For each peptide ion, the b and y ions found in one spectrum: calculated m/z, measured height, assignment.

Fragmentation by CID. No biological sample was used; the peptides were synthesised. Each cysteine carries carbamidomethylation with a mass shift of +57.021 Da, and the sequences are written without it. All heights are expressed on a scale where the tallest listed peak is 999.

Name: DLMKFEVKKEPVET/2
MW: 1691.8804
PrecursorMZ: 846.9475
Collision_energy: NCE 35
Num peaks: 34
249.108 6 y_2
348.177 4 y_3
360.159 30 b_3
432.220 1 b_7++
445.229 143 y_4
465.269 4 y_8++
488.254 30 b_4
496.268 3 b_8++
560.315 8 b_9++
574.272 38 y_5
603.324 26 y_10++
624.836 39 b_10++
635.322 131 b_5
667.372 150 y_11++
673.363 90 b_11++
702.367 195 y_6
722.897 421 b_12++
732.892 166 y_12++
764.365 149 b_6
787.418 999 b_13++
789.434 265 y_13++
830.462 183 y_7
863.433 150 b_7
929.530 166 y_8
991.528 112 b_8
1058.573 154 y_9
1119.623 127 b_9
1205.641 300 y_10
1248.666 268 b_10
1333.736 46 y_11
1345.718 8 b_11
1444.787 20 b_12
1464.777 7 y_12
1573.829 1 b_13

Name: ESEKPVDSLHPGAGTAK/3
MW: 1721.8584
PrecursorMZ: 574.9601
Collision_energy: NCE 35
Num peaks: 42
188.613 1 y_4++
217.082 4 b_2
218.150 9 y_2
224.132 1 y_5++
286.140 1 b_5++
301.169 81 y_7++
319.198 4 y_3
346.124 12 b_3
369.698 119 y_8++
376.219 9 y_4
393.187 3 b_7++
426.240 15 y_9++
447.256 12 y_5
469.756 462 y_10++
474.219 24 b_4
493.245 6 b_9++
504.278 67 y_6
527.270 29 y_11++
561.775 281 b_10++
571.272 1 b_5
601.330 999 y_7
610.301 9 b_11++
625.330 348 y_13++
638.812 8 b_12++
670.341 3 b_6
674.331 7 b_13++
689.378 87 y_14++
702.841 7 b_14++
738.389 85 y_8
753.899 34 y_15++
785.368 106 b_7
788.884 92 b_16++
797.415 6 y_16++
851.473 9 y_9
872.400 24 b_8
938.505 9 y_10
985.484 121 b_9
1053.532 12 y_11
1122.543 12 b_10
1152.601 1 y_12
1249.654 2 y_13
1404.675 1 b_14

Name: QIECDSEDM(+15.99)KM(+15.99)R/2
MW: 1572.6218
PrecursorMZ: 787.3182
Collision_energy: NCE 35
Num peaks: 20
322.154 99 y_2
371.193 232 b_3
450.249 129 y_3
597.285 999 y_4
602.226 212 y_9++
646.250 197 b_5
666.747 475 y_10++
700.262 98 b_11++
712.312 305 y_5
723.289 399 y_11++
733.282 208 b_6
841.354 39 y_6
928.386 598 y_7
977.352 416 b_8
1043.413 125 y_8
1124.387 36 b_9
1203.444 200 y_9
1252.482 87 b_10
1332.486 317 y_10
1399.517 90 b_11

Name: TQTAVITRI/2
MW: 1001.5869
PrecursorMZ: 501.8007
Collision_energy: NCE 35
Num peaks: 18
230.114 480 b_2
251.671 7 y_4++
288.203 102 y_2
301.205 5 y_5++
331.161 116 b_3
387.248 15 y_7++
389.251 407 y_3
402.198 107 b_4
436.253 999 b_8++
451.277 14 y_8++
502.335 2 y_4
601.403 350 y_5
614.351 61 b_6
672.440 309 y_6
715.398 35 b_7
773.488 869 y_7
871.500 25 b_8
901.547 1 y_8

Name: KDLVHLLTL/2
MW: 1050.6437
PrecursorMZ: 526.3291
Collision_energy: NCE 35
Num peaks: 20
233.150 341 y_2
244.129 72 b_2
297.174 25 b_5++
346.234 61 y_3
353.716 97 b_6++
357.213 28 b_3
404.768 14 y_7++
410.258 283 b_7++
456.282 158 b_4
459.318 48 y_4
460.782 999 b_8++
462.282 9 y_8++
593.341 247 b_5
596.377 263 y_5
695.445 42 y_6
706.425 264 b_6
808.529 72 y_7
819.509 592 b_7
920.556 48 b_8
923.556 141 y_8

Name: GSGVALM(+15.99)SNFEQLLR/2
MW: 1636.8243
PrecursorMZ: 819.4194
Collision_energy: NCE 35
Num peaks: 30
288.203 136 y_2
301.151 29 b_4
372.188 76 b_5
401.287 205 y_3
460.253 7 y_7++
485.272 117 b_6
503.769 5 y_8++
529.346 340 y_4
577.287 44 y_9++
632.307 156 b_7
633.829 98 y_10++
658.388 365 y_5
669.348 137 y_11++
719.339 120 b_8
747.393 158 y_13++
790.909 41 y_14++
805.457 250 y_6
833.382 28 b_9
919.500 323 y_7
980.451 87 b_10
1006.532 999 y_8
1109.493 104 b_11
1153.567 972 y_9
1237.552 105 b_12
1266.651 562 y_10
1337.688 532 y_11
1350.636 126 b_13
1436.757 1 y_12
1463.720 266 b_14
1493.778 1 y_13

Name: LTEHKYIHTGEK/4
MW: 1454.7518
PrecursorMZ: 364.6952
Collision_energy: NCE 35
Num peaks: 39
147.113 42 y_1
167.092 2 y_3++
191.099 1 y_5+++
215.139 51 b_2
217.616 32 y_4++
241.124 13 b_4++
258.138 6 b_6+++
276.155 8 y_2
283.148 9 y_7+++
286.145 19 y_5++
295.832 10 b_7+++
305.171 16 b_5++
325.847 65 y_8+++
333.177 31 y_3
341.519 76 b_8+++
342.687 13 y_6++
344.182 23 b_3
371.533 74 y_9+++
375.201 17 b_9+++
386.703 16 b_6++
394.208 6 b_10+++
414.547 127 y_10+++
424.219 39 y_7++
434.225 49 y_4
437.223 169 b_11+++
448.230 999 y_11+++
481.241 17 b_4
488.267 18 y_8++
511.775 63 b_8++
556.796 23 y_9++
562.298 3 b_9++
571.283 9 y_5
590.809 5 b_10++
609.336 3 b_5
655.330 1 b_11++
671.841 1 y_11++
684.367 2 y_6
772.399 1 b_6
847.431 1 y_7

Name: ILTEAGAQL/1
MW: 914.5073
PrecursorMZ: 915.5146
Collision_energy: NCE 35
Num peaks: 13
260.160 2 y_2
328.223 25 b_3
331.198 6 y_3
388.219 13 y_4
457.266 55 b_4
459.256 143 y_5
528.303 105 b_5
585.324 80 b_6
588.299 71 y_6
656.361 491 b_7
689.346 177 y_7
784.420 999 b_8
802.430 37 y_8

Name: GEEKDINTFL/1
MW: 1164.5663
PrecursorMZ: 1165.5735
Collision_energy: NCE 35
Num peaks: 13
380.218 3 y_3
444.209 91 b_4
494.261 6 y_4
559.236 259 b_5
607.345 8 y_5
672.320 572 b_6
722.372 11 y_6
786.363 275 b_7
850.467 161 y_7
887.411 324 b_8
979.509 357 y_8
1034.479 999 b_9
1108.552 3 y_9

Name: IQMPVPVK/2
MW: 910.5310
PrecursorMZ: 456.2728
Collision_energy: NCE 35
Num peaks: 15
147.113 15 y_1
242.150 460 b_2
246.181 4 y_2
270.181 5 y_5++
343.234 100 y_3
373.190 164 b_3
399.731 85 y_7++
442.302 14 y_4
470.243 1 b_4
539.355 404 y_5
569.312 48 b_5
666.364 7 b_6
670.396 999 y_6
765.433 41 b_7
798.454 36 y_7

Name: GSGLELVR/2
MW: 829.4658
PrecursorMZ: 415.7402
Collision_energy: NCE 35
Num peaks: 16
145.061 71 b_2
175.119 131 y_1
202.082 30 b_3
258.661 10 y_4++
274.187 159 y_2
315.166 344 b_4
315.203 344 y_5++
343.713 163 y_6++
387.229 377 y_7++
387.271 377 y_3
444.209 113 b_5
516.314 999 y_4
557.293 176 b_6
629.398 105 y_5
656.361 115 b_7
686.420 394 y_6

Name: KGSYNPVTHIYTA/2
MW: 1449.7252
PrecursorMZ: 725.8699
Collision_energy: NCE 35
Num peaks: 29
273.156 2 b_3
324.161 2 b_6++
353.182 2 y_6++
354.166 31 y_3
424.219 5 b_8++
436.219 11 b_4
451.243 6 y_8++
467.250 13 y_4
492.749 435 b_9++
508.264 5 y_9++
549.291 687 b_10++
604.309 66 y_5
630.822 999 b_11++
633.312 11 y_11++
647.315 8 b_6
661.822 24 y_12++
681.346 396 b_12++
705.357 59 y_6
746.383 63 b_7
804.425 6 y_7
847.431 111 b_8
901.478 83 y_8
984.490 193 b_9
1015.521 19 y_9
1097.574 272 b_10
1178.584 8 y_10
1260.637 21 b_11
1265.616 5 y_11
1322.638 50 y_12

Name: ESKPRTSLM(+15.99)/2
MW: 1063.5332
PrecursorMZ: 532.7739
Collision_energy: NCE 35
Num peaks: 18
166.053 146 y_1
217.082 8 b_2
279.137 55 y_2
345.177 19 b_3
350.193 3 b_6++
360.689 14 y_6++
366.169 11 y_3
424.737 325 y_7++
442.230 13 b_4
450.251 117 b_8++
468.253 792 y_8++
598.331 16 b_5
623.318 43 y_5
699.378 14 b_6
720.371 999 y_6
786.410 11 b_7
848.466 24 y_7
899.495 134 b_8